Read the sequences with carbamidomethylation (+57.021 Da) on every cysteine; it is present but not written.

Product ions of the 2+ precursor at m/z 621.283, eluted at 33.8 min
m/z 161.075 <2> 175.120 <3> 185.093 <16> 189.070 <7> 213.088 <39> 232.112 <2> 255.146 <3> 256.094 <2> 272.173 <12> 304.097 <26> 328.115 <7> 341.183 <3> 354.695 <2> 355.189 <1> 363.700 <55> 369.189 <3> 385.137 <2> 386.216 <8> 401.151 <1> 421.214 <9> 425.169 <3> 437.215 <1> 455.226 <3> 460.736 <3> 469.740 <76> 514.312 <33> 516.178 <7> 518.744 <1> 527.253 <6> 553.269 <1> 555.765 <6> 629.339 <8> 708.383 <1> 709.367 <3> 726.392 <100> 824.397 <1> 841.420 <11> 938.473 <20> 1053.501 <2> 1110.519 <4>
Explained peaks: 726.39 y6 | 469.74 y8++ | 363.70 y6++ | 213.09 internal DP | 514.31 y4 | 304.10 b3 | 938.47 y8 | 185.09 internal DP-CO | 272.17 y2 | 841.42 y7 | 421.21 y7++ | 386.22 y3 | 629.34 y5 | 328.12 internal DPD | 189.07 b2 | 516.18 b5 | 555.77 y10++ | 527.25 y9++ | 1110.52 y10 | 425.17 internal DPDP | 175.12 y1 | 455.23 internal PDKN | 341.18 internal PDK | 709.37 y6-NH3 | 255.15 y2-NH3 | 369.19 y3-NH3 | 460.74 y8-H2O++ | 354.70 y6-H2O++ | 385.14 internal GDPD | 161.08 a2 | 1053.50 y9 | 824.40 y7-NH3 | 355.19 y6-NH3++ | 401.15 b4 | 708.38 y6-H2O | 518.74 y9-NH3++
Peptide candidates:
1. MGDPDPDKNPR: 0.99
Elemental formula: C50H80N16O19S
Calculated monoisotopic mass: 1240.5506 Da
Cleavages seen: 10 of 10
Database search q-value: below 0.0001
Protein: Probable transcriptional regulatory protein SPO1072 (SPO1072, Q5LUI2)
Taxon: Ruegeria pomeroyi
Observed mass: 1240.551 Da
Order not fixed by the main ion series: none

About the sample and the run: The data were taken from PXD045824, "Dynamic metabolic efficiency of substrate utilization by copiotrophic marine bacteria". The study covers Alteromonas macleodii and Ruegeria pomeroyi DSS-3. Recorded for this sample: strain: DSS-3; material: cells; medium: acetate. The proteins had been digested by trypsin. Mass spectrometer: Orbitrap Fusion.